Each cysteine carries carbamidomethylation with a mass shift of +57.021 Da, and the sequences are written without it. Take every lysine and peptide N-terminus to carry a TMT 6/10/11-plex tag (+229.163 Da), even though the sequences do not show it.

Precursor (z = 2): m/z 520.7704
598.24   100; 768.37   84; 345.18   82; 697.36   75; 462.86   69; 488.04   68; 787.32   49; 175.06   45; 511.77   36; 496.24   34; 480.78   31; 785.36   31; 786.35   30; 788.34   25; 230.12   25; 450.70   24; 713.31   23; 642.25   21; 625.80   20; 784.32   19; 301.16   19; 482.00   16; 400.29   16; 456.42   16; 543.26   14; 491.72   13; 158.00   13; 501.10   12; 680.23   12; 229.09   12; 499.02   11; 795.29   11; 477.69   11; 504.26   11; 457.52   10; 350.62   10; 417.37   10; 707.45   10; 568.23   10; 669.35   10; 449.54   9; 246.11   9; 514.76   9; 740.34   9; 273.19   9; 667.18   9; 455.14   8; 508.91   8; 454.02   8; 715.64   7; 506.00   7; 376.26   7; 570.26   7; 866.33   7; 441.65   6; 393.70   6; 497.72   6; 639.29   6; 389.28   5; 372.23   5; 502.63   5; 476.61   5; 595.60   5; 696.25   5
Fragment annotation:
- y1, 175.06
- y2, 246.11
- y3, 345.18
- y6, 740.34
- b1, 301.16
- b2, 400.29
- b4, 696.25
- b5, 795.29
- b6, 866.33
- y1-NH3, 158.00
- y5-H3PO4, 543.26
- y6-H3PO4, 642.25
- b4-H3PO4, 598.24
- b5-H3PO4, 697.36
- b6-H3PO4, 768.37
- a1, 273.19
- a2, 372.23
- precursor-H2O++, 511.77
Possible identities:
1. AVS[Phospho]EVAR (weak)
2. AVES[Phospho]VAR (very weak)

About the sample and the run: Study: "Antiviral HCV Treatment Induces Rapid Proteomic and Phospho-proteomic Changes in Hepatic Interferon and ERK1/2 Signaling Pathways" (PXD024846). Species sampled: Homo sapiens. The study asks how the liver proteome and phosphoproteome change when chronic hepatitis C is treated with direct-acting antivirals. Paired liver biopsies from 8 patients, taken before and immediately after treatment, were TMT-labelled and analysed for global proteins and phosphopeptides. For these measurements the instrument was Orbitrap Fusion. Fragments were measured at unit resolution, so match them within 0.5 m/z.